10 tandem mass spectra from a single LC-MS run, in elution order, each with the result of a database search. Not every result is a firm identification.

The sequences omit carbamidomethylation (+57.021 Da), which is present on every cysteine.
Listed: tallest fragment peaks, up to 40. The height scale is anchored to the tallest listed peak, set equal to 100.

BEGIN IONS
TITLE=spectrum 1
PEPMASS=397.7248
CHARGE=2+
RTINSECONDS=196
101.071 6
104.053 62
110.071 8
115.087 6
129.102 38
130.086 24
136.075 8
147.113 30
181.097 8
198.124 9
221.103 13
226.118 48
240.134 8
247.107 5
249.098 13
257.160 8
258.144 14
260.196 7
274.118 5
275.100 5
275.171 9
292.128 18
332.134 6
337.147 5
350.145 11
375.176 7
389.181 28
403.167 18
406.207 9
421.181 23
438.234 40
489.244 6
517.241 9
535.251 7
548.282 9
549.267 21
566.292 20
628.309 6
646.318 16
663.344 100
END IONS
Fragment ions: no ion series assigned
Candidate: no peptide assigned

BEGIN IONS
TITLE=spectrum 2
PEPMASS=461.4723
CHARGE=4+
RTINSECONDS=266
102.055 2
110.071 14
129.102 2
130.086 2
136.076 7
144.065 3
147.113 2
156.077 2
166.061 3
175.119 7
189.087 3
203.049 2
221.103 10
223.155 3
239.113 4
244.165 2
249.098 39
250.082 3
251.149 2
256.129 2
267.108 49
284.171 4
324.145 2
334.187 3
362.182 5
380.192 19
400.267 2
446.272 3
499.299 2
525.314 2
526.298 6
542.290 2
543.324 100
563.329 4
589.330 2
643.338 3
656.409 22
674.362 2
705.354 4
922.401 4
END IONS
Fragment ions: no ion series assigned
Candidate: no confident match

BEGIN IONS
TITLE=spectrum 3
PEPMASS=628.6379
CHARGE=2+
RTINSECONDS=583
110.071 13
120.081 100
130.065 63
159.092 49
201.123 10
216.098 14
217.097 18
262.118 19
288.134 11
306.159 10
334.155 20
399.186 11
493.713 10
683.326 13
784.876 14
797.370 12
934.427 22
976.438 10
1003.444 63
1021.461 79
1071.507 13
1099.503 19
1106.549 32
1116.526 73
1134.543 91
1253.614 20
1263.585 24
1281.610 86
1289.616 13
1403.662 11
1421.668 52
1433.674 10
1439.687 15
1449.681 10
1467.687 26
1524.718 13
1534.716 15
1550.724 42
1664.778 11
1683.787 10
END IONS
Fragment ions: no ion series assigned
Candidate: no confident match

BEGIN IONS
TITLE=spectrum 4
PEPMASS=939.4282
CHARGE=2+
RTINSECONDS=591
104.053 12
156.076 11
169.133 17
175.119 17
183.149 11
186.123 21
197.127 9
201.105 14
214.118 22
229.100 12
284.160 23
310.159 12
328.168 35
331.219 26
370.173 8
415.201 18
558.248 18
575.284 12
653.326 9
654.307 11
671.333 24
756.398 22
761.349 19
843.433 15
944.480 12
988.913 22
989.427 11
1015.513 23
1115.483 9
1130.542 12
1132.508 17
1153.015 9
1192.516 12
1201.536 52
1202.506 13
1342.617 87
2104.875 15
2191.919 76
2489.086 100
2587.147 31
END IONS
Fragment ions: no ion series assigned
Candidate: no reliable match

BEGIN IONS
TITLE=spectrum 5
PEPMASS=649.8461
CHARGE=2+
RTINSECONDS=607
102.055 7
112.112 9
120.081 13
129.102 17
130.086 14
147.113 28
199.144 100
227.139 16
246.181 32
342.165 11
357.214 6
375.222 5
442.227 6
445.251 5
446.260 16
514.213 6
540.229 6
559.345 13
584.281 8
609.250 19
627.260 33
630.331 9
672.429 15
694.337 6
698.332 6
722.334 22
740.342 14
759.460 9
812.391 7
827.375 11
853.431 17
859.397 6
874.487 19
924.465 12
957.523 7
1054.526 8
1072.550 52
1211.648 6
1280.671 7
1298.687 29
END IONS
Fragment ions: no ion series assigned
Candidate: none found

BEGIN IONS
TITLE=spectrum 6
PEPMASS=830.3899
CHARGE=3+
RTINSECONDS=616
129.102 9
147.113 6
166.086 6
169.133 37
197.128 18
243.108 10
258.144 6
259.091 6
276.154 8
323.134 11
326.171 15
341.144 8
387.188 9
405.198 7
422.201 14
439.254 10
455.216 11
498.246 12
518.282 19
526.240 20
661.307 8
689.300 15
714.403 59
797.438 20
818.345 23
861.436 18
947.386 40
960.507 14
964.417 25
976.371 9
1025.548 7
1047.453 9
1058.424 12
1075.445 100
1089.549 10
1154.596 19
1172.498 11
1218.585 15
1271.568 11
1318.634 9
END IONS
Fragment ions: no ion series assigned
Candidate: no confident match

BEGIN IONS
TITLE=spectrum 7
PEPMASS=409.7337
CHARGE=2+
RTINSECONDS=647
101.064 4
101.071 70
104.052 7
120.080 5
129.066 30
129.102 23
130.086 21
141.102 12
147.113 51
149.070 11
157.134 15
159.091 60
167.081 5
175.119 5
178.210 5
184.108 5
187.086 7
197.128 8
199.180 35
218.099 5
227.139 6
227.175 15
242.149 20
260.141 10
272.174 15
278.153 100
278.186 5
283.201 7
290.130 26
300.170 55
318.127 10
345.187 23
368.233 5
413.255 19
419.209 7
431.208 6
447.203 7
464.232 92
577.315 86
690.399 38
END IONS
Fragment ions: 147.113: y1 | 278.153: y2 | 464.232: y3 | 577.315: y4 | 690.399: y5 | 129.066: b2 | 242.149: b3 | 129.102: y1-H2O | 130.086: y1-NH3 | 260.141: y2-H2O | 447.203: y3-NH3 | 101.071: a2 | 199.180: internal LL-CO | 227.175: internal LL | 272.174: internal LW-CO | 290.130: internal WM-CO | 300.170: internal LW | 318.127: internal WM | 413.255: internal LLW | 431.208: internal LWM | 104.052: imm(M) | 159.091: imm(W)
Candidate: GALLWMK
Posterior probability: 85%

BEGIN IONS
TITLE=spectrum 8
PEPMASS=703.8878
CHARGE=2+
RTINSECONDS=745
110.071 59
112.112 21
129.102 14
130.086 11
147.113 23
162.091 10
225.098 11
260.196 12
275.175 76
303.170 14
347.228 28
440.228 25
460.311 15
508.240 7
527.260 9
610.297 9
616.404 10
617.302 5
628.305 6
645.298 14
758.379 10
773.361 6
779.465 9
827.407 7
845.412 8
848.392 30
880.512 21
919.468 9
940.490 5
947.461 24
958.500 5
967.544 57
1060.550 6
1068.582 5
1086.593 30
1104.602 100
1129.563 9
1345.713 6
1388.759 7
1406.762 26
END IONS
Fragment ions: no ion series assigned
Candidate: no reliable match

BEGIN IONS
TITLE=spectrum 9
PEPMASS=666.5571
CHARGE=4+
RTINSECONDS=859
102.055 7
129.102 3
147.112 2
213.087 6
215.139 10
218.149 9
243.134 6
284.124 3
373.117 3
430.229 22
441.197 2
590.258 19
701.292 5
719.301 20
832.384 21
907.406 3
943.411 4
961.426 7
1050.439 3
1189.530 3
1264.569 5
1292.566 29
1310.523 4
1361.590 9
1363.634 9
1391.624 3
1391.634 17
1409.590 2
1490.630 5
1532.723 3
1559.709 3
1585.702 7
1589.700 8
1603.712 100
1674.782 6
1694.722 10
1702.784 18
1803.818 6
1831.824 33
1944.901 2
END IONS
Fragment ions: no ion series assigned
Candidate: unidentified

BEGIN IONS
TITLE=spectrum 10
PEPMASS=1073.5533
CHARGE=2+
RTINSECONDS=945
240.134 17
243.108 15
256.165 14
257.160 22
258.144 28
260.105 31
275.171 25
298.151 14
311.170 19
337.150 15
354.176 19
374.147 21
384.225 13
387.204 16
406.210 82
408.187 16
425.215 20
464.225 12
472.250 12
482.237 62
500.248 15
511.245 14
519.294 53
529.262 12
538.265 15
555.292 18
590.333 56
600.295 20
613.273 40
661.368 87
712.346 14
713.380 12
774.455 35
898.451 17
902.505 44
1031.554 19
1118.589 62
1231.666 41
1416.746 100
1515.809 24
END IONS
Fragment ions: no ion series assigned
Candidate: none found

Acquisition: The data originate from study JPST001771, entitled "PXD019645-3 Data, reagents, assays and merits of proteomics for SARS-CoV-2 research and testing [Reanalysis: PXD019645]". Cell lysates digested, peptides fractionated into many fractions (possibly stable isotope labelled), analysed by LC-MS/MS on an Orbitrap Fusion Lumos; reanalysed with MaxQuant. Sample conditions: material: cells. The digest was prepared with trypsin. The mass spectrometer used for acquisition was Orbitrap Fusion Lumos.